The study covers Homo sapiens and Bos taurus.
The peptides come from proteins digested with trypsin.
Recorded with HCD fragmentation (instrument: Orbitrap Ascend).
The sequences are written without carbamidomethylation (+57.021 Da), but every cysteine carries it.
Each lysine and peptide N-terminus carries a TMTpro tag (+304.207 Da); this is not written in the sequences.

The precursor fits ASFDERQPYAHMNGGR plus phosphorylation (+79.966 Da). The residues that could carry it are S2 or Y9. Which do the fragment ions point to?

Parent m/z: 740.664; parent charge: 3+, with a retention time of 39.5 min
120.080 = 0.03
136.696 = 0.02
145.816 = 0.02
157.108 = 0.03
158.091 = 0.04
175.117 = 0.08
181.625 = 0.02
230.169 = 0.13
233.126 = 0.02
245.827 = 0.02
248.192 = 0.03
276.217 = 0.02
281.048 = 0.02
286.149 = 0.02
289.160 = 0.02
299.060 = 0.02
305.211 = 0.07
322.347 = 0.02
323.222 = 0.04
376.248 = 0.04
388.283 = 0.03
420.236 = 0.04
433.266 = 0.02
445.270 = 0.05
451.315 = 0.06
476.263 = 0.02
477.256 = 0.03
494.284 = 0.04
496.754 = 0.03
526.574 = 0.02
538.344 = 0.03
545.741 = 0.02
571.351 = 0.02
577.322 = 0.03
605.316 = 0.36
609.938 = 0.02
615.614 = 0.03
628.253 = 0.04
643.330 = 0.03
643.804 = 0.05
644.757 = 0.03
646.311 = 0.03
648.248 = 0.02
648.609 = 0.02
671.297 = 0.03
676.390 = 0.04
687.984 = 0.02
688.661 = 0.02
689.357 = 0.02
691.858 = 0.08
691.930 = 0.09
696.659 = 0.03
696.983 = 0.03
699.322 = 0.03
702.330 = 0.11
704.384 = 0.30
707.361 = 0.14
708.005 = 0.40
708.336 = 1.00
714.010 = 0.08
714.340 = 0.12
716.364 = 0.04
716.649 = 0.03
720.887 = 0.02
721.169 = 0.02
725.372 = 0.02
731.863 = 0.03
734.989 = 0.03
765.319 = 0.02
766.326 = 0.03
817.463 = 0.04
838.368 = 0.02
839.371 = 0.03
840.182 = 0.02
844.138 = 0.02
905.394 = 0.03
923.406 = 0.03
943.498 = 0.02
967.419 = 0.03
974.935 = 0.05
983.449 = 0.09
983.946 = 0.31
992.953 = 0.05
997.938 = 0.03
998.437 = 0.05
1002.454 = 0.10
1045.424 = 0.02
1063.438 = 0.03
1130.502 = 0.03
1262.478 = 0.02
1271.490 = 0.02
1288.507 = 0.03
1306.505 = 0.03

The modification is assigned to S2: AS[+79.9663]FDERQPYAHMNGGR. Evidence: y11^2 at 643.804, y9 at 1002.454 and y10 at 1130.502. Fits S2. Does not fit Y9.

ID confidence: 99%
Fragment annotation: 175.117 is y1; 289.160 is y3; 671.297 is y6; 905.394 is y8; 1002.454 is y9; 1130.502 is y10; 643.804 is y11^2; 839.371 is y14^2; 376.248 is b1; 545.741 is b6^2; 157.108 is y1-H2O; 158.091 is y1-NH3; 699.322 is y12-H2O^2; 445.270 is b2-H3PO4; 707.361 is b4-H3PO4; 496.754 is b6-H3PO4^2; 708.005 is prec-H3PO4^3; 734.989 is prec-NH3^3; 120.080 is immonium F; 305.211 is intact tag; 708.336 is prec-H3PO4^3 isotope